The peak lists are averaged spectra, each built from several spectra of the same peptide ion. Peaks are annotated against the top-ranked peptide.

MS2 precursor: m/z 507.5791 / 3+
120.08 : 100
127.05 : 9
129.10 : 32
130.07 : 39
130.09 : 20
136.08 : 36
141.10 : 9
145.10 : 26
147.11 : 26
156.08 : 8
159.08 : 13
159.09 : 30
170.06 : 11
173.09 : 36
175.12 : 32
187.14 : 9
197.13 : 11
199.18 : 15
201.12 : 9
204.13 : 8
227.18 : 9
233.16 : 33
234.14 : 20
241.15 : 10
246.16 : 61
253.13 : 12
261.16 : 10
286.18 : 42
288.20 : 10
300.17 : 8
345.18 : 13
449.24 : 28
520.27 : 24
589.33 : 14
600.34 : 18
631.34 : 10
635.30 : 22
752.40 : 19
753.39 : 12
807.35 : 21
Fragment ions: 147.11 -> y1 +K, 234.14 -> y2 +S, 449.24 -> y4 +SQ, 520.27 -> y5 +A, 635.30 -> y6 +D, 807.35 -> y8 +GD, 173.09 -> b2 +TA, 286.18 -> b3 +I, 129.10 -> y1-H2O, 130.09 -> y1-NH3, 345.18 -> y3-NH3, 753.39 -> b7-H2O, 145.10 -> a2, 159.09 -> W immonium
Possible peptides:
#1 TAIIWEGDDASQSK: 0.99
Mods: none | Bond coverage: 8 of 13 | Protein: Acetyl-coenzyme A synthetase (acs, P27550) | Protein positions: 93-106 | Taxon: Escherichia coli | Residues whose order the peaks leave open: T1-A2, I4-E6, G7-D8, S11-Q12

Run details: Sample origin: Escherichia coli. Method used for fragmentation: HCD.